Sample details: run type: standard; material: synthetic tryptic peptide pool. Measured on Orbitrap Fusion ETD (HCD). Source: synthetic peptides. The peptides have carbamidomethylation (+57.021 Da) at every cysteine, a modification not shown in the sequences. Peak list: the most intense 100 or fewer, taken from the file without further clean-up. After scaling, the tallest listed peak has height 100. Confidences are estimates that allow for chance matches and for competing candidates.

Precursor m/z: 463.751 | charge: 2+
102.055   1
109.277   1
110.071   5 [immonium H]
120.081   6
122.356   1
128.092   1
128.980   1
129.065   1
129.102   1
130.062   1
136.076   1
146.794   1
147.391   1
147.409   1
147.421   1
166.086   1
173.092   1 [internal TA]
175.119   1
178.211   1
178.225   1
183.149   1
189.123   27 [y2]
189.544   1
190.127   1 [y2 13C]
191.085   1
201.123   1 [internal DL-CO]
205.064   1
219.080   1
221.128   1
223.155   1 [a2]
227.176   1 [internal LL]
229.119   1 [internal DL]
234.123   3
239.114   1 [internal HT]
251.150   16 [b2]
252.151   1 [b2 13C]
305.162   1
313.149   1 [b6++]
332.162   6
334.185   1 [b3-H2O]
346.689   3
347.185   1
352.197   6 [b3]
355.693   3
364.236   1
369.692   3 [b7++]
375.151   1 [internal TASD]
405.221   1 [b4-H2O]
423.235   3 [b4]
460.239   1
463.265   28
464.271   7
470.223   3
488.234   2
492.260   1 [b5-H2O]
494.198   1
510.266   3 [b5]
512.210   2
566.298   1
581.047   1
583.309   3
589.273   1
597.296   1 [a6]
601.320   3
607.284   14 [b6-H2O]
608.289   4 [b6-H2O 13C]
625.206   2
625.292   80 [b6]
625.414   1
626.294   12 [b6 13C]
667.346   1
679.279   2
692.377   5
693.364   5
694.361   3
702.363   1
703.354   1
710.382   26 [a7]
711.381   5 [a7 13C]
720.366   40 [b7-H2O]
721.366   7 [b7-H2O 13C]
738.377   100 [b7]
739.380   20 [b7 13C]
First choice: LHTASDLLG (secure, 99%)
Chemical formula: C40H67N11O14; Monoisotopic mass: 925.4869 Da; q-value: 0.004; Precursor neutral mass: 925.487 Da